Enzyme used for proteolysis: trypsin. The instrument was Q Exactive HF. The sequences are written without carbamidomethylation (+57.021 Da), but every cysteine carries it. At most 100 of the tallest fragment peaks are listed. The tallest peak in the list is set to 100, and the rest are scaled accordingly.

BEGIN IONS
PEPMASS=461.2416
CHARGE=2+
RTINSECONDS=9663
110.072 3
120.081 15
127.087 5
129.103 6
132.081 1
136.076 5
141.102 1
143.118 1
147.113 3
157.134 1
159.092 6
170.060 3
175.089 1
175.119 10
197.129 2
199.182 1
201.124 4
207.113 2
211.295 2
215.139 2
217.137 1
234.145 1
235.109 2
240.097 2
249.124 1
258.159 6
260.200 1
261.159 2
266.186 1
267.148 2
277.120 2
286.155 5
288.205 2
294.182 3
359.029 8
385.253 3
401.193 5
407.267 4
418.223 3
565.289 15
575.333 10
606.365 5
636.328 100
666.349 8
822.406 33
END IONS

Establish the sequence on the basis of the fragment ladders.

Precursor (2+) at m/z 461.2416: neutral mass 920.469 Da.

For the y series, read from the C-terminus and start from water plus a proton (19.018):
y1 175.119: +156.101 = R
y3 418.223: +243.104 = a gap that may be D + K, or D + Q, or E + N, or G + W (this step gives no order)
y4 565.289: +147.066 = F
y5 636.328: +71.039 = A
y6 822.406: +186.078 = W
Subtracting the last y ion from MH+: 99.07 = V

The steps fix VWAF(243.104 Da)R, where a mass stands for residues that they leave open.

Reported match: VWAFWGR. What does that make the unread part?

Gap 243.104 -> WG (243.101)
Its calculated mass is 920.466 Da, and the precursor gives 920.469.

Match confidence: 99%
Marked peaks:
m/z 120.081: Imm-F
m/z 159.092: Imm-W
m/z 175.119: y1
m/z 258.159: a2
m/z 286.155: b2
m/z 401.193: y3-NH3
m/z 418.223: y3
m/z 565.289: y4
m/z 636.328: y5
m/z 822.406: y6